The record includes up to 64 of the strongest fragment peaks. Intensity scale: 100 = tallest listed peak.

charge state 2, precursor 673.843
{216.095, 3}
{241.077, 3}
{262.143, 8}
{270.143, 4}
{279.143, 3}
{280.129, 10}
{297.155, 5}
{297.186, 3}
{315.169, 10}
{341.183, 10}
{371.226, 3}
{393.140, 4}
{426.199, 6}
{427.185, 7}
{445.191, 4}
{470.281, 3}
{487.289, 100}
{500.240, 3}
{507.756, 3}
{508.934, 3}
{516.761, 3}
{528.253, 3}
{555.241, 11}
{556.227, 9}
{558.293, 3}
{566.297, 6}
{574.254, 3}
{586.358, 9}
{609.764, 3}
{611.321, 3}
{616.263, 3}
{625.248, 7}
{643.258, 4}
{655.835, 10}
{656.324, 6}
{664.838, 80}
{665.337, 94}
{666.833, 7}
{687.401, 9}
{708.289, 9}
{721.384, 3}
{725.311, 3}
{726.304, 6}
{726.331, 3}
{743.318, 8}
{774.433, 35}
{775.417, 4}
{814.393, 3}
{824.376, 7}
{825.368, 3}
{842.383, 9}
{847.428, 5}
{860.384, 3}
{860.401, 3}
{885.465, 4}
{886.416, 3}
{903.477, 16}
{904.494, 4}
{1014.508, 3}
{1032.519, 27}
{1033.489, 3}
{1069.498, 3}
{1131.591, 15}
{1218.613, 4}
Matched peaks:
b2 216.095
y2 262.143
b3-H2O 297.155
b3 315.169
PKD internal 341.183
b4-H2O 426.199
b4-NH3 427.185
SVEE internal 445.191
y4 487.289
y9-H2O^2 507.756
y9^2 516.761
b5-H2O 555.241
b5-NH3 556.227
y10^2 566.297
y5 586.358
b6-NH3 643.258
p-H2O^2 664.838
p-NH3^2 665.337
y6 687.401
b7-H2O 743.318
y7 774.433
b8-H2O 842.383
b8 860.401
y8-H2O 885.465
y8 903.477
y9-H2O 1014.508
y9 1032.519
y10 1131.591
y11 1218.613
Possible peptides: {"QSVEESTVPKDK": "confident"}
Formula: C56H95N15O23
Precursor neutral mass: 1345.671 Da
Order not fixed by the main ion series: P9-K10, D11-K12

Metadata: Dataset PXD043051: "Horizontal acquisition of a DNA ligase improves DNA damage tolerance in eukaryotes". The sample under study is from Adineta vaga. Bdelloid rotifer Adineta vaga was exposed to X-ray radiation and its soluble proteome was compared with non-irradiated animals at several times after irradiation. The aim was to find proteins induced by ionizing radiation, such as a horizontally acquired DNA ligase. Sample conditions: material: whole animal soluble protein extract. The peptides result from digestion with trypsin. MS used: timsTOF Pro.